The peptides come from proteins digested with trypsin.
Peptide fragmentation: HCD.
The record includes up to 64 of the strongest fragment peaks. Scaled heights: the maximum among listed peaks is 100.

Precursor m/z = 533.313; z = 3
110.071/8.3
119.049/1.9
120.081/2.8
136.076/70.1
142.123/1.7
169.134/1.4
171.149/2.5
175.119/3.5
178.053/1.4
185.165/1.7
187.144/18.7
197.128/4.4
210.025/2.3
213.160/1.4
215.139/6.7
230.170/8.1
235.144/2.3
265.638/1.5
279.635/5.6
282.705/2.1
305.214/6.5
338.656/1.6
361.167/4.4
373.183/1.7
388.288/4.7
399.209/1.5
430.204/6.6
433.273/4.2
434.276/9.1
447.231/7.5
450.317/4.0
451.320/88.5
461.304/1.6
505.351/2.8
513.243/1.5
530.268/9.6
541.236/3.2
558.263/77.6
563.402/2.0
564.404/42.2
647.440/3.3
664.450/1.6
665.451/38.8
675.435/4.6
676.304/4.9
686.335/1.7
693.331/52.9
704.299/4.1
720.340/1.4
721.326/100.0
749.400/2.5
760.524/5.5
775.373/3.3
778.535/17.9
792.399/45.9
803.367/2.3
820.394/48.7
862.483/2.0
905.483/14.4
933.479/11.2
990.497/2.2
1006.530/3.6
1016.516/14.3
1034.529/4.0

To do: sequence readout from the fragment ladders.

At charge 3+, a precursor m/z of 533.313 gives a neutral mass of 1596.917 Da.

With water plus a proton (19.018) as the starting point, the y ladder from the C-terminus reads:
y1 451.320: +432.302 = K(+304.21)
y2 564.404: +113.084 = L/I
y3 665.451: +101.047 = T
y4 778.535: +113.084 = L/I
Delta mass, final y ion to intact peptide (MH+): 819.39 = a gap that this step does not resolve

b ladder from the N-terminus, baseline proton = 1.007:
b ion 373.183: +372.176 = tentatively W + W
b ion 430.204: +57.021 = G
b ion 558.263: +128.059 = Q
b ion 721.326: +163.063 = Y
b ion 820.394: +99.068 = V
b ion 933.479: +113.085 = L/I
b ion 1034.529: +101.050 = T
The gap from the last b ion to the whole peptide (MH+, less water) is 545.38, which corresponds to a gap that could be K(+304.21) + L/I

From these steps alone: [gap 372.176]GQYVLTLK[+304.2071]. L stands for leucine or isoleucine, which have the same mass.

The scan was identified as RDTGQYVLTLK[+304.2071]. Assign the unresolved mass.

The gap of 372.176 is RDT, calculated 372.176.
The whole peptide comes to 1596.916 Da, against 1596.917 measured.

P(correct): 0.99
Annotation:
m/z 451.320: y1
m/z 564.404: y2
m/z 282.705: y2^2
m/z 665.451: y3
m/z 778.535: y4
m/z 373.183: b3
m/z 430.204: b4
m/z 558.263: b5
m/z 279.635: b5^2
m/z 721.326: b6
m/z 361.167: b6^2
m/z 820.394: b7
m/z 933.479: b8
m/z 1034.529: b9
m/z 647.440: y3-H2O
m/z 760.524: y4-H2O
m/z 541.236: b5-NH3
m/z 704.299: b6-NH3
m/z 803.367: b7-NH3
m/z 1016.516: b9-H2O
m/z 530.268: a5
m/z 693.331: a6
m/z 792.399: a7
m/z 905.483: a8
m/z 1006.530: a9
m/z 185.165: int. VL-CO
m/z 187.144: int. LT-CO
m/z 197.128: int. LT-H2O
m/z 213.160: int. VL
m/z 215.139: int. LT
m/z 136.076: imm Y
m/z 305.214: cleaved tag